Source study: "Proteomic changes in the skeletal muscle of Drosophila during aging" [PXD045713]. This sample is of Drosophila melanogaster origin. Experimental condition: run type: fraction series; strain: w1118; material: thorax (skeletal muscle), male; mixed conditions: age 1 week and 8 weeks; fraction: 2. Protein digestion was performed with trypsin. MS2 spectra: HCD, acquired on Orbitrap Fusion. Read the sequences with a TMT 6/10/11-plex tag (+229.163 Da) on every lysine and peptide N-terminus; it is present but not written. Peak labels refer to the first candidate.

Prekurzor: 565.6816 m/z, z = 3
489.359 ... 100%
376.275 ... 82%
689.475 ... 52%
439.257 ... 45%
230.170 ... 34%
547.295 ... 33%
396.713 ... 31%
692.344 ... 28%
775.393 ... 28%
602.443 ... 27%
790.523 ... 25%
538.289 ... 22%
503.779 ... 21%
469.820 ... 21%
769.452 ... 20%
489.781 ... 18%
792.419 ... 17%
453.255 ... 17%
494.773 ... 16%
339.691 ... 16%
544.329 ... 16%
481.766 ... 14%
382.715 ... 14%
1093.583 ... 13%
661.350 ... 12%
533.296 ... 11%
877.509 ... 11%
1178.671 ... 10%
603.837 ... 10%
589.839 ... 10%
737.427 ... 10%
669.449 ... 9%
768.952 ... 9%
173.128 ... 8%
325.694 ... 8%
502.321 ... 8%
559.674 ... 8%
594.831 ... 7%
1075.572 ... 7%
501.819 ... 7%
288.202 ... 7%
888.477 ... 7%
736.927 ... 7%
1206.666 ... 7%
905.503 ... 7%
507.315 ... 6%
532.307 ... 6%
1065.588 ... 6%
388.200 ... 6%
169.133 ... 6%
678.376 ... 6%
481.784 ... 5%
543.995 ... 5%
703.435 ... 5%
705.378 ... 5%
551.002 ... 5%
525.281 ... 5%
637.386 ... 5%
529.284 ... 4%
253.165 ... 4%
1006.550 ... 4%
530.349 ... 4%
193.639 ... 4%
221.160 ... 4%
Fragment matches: {"y2": 489.36, "y1": 376.28, "y4": 689.48, "cleaved tag": 230.17, "b7^2": 547.30, "b4^2": 396.71, "b4-17": 775.39, "y3": 602.44, "y5": 790.52, "b7-18^2": 538.29, "b6^2": 503.78, "b4": 792.42, "b5^2": 453.26, "b6-18^2": 494.77, "b3^2": 339.69, "b7": 1093.58, "b3-17": 661.35, "a5": 877.51, "a8": 1178.67, "b8^2": 603.84, "prec-18^3": 559.67, "b8-18^2": 594.83, "b7-18": 1075.57, "b5-17": 888.48, "b8": 1206.67, "b5": 905.50, "b2-17": 532.31, "a7": 1065.59, "b4-17^2": 388.20, "b3": 678.38, "b6": 1006.55, "b1^2": 193.64}
Rank 1: RYENLTSIIK - highly likely, 90%
Modifications: only the fixed ones | Chemical formula: C71[13C]8H133N17[15N]2O21 | Calculated mass: 1694.0133 Da | Bond coverage: 8 of 9 | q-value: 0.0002 | Species: Drosophila melanogaster | Observed mass: 1694.023 Da